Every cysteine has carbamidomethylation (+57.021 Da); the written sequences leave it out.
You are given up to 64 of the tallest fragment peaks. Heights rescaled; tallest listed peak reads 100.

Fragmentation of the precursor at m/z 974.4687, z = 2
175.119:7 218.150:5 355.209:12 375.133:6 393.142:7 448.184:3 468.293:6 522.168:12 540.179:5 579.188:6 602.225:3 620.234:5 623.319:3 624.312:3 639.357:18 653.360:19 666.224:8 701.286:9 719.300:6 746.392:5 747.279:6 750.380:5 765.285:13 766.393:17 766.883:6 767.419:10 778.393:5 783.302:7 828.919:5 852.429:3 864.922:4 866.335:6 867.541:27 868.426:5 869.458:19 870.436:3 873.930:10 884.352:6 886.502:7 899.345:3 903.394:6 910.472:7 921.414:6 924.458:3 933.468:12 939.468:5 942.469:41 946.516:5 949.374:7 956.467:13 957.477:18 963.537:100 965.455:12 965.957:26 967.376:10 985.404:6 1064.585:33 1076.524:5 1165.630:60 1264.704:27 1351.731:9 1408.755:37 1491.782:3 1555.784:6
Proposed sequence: GSM(+15.99)TM(+15.99)GSVTTPVQGNLHAK, probability 0.99
Elemental formula: C79H134N24O29S2; Error: +2.0 ppm; Matched intensity: 68%; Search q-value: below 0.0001; Neutral mass: 1946.923 Da
Labelled peaks:
y2 218.150
y3 355.209
y4 468.293
y6 639.357
y7 767.419
y9 963.537
y10 1064.585
y11 1165.630
y12 1264.704
y13 1351.731
y14 1408.755
y15 1555.784
y15^2 778.393
y16^2 828.919
b4 393.142
b5 540.179
b8 783.302
b9 884.352
b10 985.404
y7-17 750.380
y9-17 946.516
y15-64 1491.782
b4-18 375.133
b5-18 522.168
b6-18 579.188
b7-64 620.234
b7-18 666.224
b8-64 719.300
b8-18 765.285
b9-18 866.335
b10-18 967.376
precursor-64^2 942.469
precursor-18^2 965.455
precursor-17^2 965.957

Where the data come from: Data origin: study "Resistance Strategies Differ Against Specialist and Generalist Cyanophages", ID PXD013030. Sample details: organism: Synechococcus; treatment: cyanophage infection. Digestion: trypsin. Peptides were fragmented with HCD and the spectra were recorded on Q Exactive.